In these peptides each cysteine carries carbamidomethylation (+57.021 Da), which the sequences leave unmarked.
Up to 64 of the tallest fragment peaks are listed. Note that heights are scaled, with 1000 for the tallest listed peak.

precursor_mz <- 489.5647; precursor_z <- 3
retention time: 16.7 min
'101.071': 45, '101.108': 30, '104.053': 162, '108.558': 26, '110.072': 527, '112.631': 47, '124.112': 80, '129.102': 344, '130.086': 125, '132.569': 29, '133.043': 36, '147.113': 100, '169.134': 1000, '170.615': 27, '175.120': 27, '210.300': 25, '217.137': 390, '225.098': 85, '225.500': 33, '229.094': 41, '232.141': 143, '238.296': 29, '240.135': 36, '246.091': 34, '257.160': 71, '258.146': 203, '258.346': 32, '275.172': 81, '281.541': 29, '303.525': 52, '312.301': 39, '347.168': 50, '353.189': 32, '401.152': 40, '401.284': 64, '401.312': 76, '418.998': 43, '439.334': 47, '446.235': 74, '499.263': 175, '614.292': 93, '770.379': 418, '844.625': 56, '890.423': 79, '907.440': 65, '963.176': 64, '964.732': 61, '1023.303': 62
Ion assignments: 101.071 immonium Q | 101.108 immonium K | 104.053 immonium M | 110.072 immonium H | 129.102 y1-H2O | 130.086 y1-NH3 | 147.113 y1 | 217.137 a2 | 225.098 int. SH | 229.094 int. NN | 246.091 int. MN | 257.160 y2-H2O | 258.146 y2-NH3 | 275.172 y2 | 499.263 y4 | 614.292 y5 | 770.379 y7 | 907.440 y8
Possible identities: {"LMNNSHGVDSHQK": 0.99}
Theoretical neutral mass: 1465.6732 Da
Matched intensity: 55%
Backbone bonds with an ion: 6 of 12
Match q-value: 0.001
Order taken from the database: L1-S5, G7-V8, S10-H11

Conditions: Material from Schistosoma mansoni was analysed. Digestion of the proteins employed trypsin.